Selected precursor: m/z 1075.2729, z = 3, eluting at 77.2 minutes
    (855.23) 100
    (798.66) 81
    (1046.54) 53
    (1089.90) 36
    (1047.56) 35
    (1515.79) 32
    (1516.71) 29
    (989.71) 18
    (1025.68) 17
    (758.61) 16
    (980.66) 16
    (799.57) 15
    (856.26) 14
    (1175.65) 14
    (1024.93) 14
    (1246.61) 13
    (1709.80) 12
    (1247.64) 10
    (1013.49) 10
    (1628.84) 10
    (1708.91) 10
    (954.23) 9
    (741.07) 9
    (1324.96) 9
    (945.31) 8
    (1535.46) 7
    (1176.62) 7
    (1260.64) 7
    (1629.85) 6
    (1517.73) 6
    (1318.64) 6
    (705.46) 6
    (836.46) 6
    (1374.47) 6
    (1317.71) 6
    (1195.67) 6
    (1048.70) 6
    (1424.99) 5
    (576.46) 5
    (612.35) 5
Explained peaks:
576.46,y3
612.35,b7(2+)
705.46,y4
741.07,b9(2+)
758.61,y12(2+)
798.66,b10(2+) or b3
836.46,y5
855.23,b11(2+)
954.23,b13(2+)
980.66,b14-H2O(2+)
989.71,b14(2+)
1013.49,b5
1024.93,b15(2+)
1046.54,y7
1047.56,y7 13C
1089.90,b16(2+)
1175.65,y8
1176.62,y8 13C
1195.67,a7
1246.61,y9
1247.64,y9 13C
1260.64,b19(2+)
1317.71,y10
1324.96,b20(2+)
1374.47,b21(2+)
1424.99,b22(2+)
1515.79,y12
1516.71,y12 13C
1628.84,y13
1629.85,y13 13C
1708.91,b11
1709.80,b11 13C
Sequences that fit:
* (tmt)-NK(tmt)PSQPLQEDLPTAAEPLMEVTK(tmt) (near certain)
Molecular formula: C134[13C]12H242N31[15N]3O44S | Explained intensity: 88% | Species: Mus musculus | Measured neutral mass: 3222.797 Da

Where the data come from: The specimen is from Mus musculus. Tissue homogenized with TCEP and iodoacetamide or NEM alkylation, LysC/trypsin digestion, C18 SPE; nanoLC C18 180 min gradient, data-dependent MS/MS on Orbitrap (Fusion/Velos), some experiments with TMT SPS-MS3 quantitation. The digesting enzyme was trypsin. Fragmentation was carried out by CID, with LTQ Orbitrap Velos as the instrument. Low-resolution MS/MS; allow 0.5 m/z on fragment masses.